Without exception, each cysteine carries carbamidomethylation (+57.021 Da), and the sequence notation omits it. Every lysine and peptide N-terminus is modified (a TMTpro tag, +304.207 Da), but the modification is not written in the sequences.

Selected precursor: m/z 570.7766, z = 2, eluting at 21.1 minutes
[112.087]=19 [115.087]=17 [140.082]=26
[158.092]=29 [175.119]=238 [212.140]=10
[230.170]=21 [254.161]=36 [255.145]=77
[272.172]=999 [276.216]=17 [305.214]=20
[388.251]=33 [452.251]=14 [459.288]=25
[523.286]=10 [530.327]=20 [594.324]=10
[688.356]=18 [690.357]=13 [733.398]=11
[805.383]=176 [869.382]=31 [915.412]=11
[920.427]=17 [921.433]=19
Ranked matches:
#1 M(+15.99)AACDPR: 0.99
PTMs: oxidation on M1 | Calculated monoisotopic mass: 1139.5388 Da | Precursor error: -0.1 ppm | Cleavages seen: 5 of 6 | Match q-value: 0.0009
Marked peaks:
R-NH3 immonium	112.087
y1-NH3	158.092
y1	175.119
y2-H2O	254.161
y2-NH3	255.145
y2	272.172
whole tag	305.214
b1	452.251
b2-CH4SO	459.288
b2	523.286
b3-CH4SO	530.327
b3	594.324
b4-CH4SO	690.357
b5-CH4SO	805.383
b5	869.382

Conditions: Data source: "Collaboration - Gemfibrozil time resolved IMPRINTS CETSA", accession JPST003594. The sample was sourced from Homo sapiens. PC3 cells treated with gemfibrozil or DMSO, heat-challenged at several temperatures, soluble proteins digested, TMT16 labelled and pooled per temperature, fractionated offline, analysed on a Q Exactive. Sample details: strain: PC3; fraction: 5. The proteins underwent trypsin digestion. Acquired on Q Exactive with HCD.